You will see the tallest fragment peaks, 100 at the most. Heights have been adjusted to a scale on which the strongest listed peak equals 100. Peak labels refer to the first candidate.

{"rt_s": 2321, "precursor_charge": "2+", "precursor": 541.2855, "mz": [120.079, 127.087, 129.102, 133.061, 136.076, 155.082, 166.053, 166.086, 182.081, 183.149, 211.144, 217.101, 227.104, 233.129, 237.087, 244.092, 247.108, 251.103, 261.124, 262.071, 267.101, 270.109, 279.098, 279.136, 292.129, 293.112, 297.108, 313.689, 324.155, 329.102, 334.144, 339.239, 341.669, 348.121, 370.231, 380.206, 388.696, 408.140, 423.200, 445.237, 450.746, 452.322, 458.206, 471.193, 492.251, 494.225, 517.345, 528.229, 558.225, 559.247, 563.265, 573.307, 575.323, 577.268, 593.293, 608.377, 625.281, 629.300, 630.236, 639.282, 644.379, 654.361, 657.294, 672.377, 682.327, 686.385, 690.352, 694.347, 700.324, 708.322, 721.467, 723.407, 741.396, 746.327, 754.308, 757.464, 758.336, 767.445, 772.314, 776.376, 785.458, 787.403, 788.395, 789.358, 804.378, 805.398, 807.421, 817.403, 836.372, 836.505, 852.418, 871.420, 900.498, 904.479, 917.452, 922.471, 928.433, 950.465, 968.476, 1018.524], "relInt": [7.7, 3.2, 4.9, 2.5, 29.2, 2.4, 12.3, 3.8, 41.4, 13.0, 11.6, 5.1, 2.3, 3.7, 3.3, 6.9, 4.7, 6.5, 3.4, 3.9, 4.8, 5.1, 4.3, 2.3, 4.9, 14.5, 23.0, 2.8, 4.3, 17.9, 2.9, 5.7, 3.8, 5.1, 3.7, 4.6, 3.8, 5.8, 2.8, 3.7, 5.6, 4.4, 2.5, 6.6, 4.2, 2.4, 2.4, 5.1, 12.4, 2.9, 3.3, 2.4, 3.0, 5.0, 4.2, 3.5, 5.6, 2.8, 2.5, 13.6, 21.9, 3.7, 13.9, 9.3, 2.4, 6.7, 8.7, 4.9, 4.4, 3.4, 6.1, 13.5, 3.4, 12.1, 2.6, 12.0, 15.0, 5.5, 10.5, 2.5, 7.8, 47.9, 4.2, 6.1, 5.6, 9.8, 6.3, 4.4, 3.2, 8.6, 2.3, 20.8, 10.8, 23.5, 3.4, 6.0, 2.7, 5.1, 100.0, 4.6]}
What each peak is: y8 (968.48), y1 (182.08), immonium Y (136.08), y8-64 (904.48), y2 (297.11), y7 (871.42), y6 (758.34), a2 (183.15), a7 (757.46), b2 (211.14), PLKM(+15.99)SV internal (672.38), b7 (785.46), b6 (686.39), y7-64 (807.42), PLK internal (339.24), b8^2 (450.75), b7-18 (767.45), y8-18 (950.47), b4 (452.32), y2-18 (279.10), M(+15.99)SV internal (334.14), y5 (630.24), PLKM(+15.99)S internal (573.31)
Matches:
* LPLKM(+15.99)SVDY (99%)
Chemical formula: C49H80N10O15S | Share of listed intensity explained: 43% | Bonds covered: 7 of 8 | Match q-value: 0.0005 | Precursor neutral mass: 1080.556 Da
Apparently also in the isolation window: GPDIHHFIM(+15.99), 2+, precursor 541.76. Ions: b2 (155.08), y1 (166.05), b3 (270.11), y2 (279.14), y4 (563.27), y5 (700.32), b7 (804.38), y7 (928.43)

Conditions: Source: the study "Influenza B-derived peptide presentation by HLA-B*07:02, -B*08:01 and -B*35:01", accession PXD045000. The sample was prepared from Homo sapiens. Recorded for this sample: strain: C1R.B*35:01; material: B-lymphoblastoid cells; genotype: transfected with HLA-B*35:01; treatment: uninfected; extract: HLA class I peptides immunopurified with W6/32 antibody; fraction: pool 2. The experiment did not involve protease digestion of the sample. MS/MS acquired on Q Exactive.